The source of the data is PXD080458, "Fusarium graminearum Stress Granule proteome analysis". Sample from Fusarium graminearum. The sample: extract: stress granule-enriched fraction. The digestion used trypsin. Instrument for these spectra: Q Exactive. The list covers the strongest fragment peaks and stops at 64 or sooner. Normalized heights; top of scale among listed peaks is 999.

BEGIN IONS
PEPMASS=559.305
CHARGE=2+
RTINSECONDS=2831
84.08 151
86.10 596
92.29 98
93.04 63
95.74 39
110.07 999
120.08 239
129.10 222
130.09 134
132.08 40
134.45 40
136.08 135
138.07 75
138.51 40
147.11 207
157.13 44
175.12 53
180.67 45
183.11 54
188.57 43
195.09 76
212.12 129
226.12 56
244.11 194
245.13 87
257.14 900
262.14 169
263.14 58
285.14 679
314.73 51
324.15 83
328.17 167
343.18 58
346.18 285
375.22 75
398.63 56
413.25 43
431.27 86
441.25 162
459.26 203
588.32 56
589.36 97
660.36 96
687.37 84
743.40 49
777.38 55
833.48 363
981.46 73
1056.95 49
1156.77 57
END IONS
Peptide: HFPFTIIDK (confidence 99%)
Chemical formula: C55H80N12O13
Theoretical neutral mass: 1116.5968 Da
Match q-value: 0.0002
Source protein: Uncharacterized protein (FUG_LOCUS258077, A0A2H3HNI4)
Protein's organism: Gibberella zeae
Precursor neutral mass: 1116.595 Da
Order not fixed by the main ion series: H1-F2, P3-F4, T5-I6
What each peak is:
84.08	Imm-K-NH3
86.10	Imm-L/I
110.07	Imm-H
120.08	Imm-F
129.10	y1-H2O
130.09	y1-NH3
147.11	y1
245.13	FP internal
257.14	a2
262.14	y2
285.14	b2
328.17	PFT-H2O internal
346.18	PFT internal
375.22	y3
459.26	PFTI internal
589.36	y5
687.37	PFTIID internal
833.48	y7